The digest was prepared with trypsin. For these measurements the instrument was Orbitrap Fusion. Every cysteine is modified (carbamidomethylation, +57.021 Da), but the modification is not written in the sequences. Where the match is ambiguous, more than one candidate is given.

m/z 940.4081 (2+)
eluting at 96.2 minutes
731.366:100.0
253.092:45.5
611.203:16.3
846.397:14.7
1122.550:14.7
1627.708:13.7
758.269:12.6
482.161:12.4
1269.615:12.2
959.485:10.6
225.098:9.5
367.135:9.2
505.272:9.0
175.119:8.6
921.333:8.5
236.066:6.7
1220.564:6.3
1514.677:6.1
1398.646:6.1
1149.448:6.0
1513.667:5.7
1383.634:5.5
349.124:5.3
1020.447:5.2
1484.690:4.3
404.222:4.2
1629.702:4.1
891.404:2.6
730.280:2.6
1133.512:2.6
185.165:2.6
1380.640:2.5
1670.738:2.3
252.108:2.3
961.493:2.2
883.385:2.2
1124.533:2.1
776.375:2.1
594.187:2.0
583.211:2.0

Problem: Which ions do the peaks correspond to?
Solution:
175.119,y1 +R
404.222,y4 +GAT
505.272,y5 +T
731.366,y7 +PE
846.397,y8 +D
959.485,y9 +I
1122.550,y10 +Y
1269.615,y11 +F
1398.646,y12 +E
1513.667,y13 +D
1627.708,y14 +N
253.092,b2 +DH
367.135,b3 +N
482.161,b4 +D
611.203,b5 +E
758.269,b6 +F
921.333,b7 +Y
1149.448,b9 +ID
1380.640,y12-H2O
349.124,b3-H2O
594.187,b5-NH3
730.280,b12-NH3^2
225.098,a2
583.211,a5
252.108,HN internal
1514.677,y13 iso1

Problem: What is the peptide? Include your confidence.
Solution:
#1 DHNDEFYIDPETGATR (prob. 99%)

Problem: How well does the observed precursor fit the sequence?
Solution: m/z (calc) = 940.4083; error = -0.2 ppm.